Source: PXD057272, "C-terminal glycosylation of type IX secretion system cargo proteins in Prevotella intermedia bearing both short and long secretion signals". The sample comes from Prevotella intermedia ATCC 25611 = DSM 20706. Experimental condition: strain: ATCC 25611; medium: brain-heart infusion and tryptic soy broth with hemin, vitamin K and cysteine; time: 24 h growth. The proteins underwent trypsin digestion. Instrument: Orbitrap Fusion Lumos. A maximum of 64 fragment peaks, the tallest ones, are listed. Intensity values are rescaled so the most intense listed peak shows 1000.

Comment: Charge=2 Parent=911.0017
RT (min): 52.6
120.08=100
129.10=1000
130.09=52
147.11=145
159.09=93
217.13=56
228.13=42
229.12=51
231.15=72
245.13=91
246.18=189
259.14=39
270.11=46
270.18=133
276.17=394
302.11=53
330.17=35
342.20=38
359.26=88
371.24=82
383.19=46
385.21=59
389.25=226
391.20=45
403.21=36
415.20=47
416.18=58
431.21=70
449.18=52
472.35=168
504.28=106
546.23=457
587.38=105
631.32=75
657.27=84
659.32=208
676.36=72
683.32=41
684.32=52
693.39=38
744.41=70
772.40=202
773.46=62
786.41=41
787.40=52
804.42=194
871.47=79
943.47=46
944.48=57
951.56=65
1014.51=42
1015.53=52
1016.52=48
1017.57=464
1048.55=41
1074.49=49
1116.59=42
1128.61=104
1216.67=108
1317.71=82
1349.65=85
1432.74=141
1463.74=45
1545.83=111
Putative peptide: FKIDTAQPFWDLLVK
How sure: 99%
Mods: none
Formula: C89H133N19O22
Theoretical neutral mass: 1819.9873 Da
Share of listed intensity explained: 81%
Order not fixed by the main ion series: F1-K2, P8-F9
Peak assignments: 129.10 [y1-H2O], 1017.57 [y8], 546.23 [int. PFWD], 276.17 [b2], 389.25 [b3], 659.32 [int. PFWDL], 772.40 [int. PFWDLL], 804.42 [b7], 246.18 [y2], 472.35 [y4], 147.11 [y1], 1432.74 [y12], 1545.83 [y13], 1216.67 [y10], 504.28 [b4], 587.38 [y5], 1128.61 [y9-NH3], 120.08 [imm. F], 159.09 [imm. W], 245.13 [int. PF], 359.26 [y3], 1349.65 [b11], 371.24 [b3-H2O], 1317.71 [y11], 676.36 [b6], 431.21 [int. PFW], 773.46 [y6], 416.18 [int. DTAQ], 217.13 [int. PF-CO], 302.11 [int. WD], 130.09 [y1-NH3], 787.40 [b7-NH3], 449.18 [int. FWD], 229.12 [int. ID], 415.20 [int. WDL], 1048.55 [b9], 786.41 [b7-H2O], 259.14 [b2-NH3], 342.20 [int. DLL], 330.17 [int. IDT]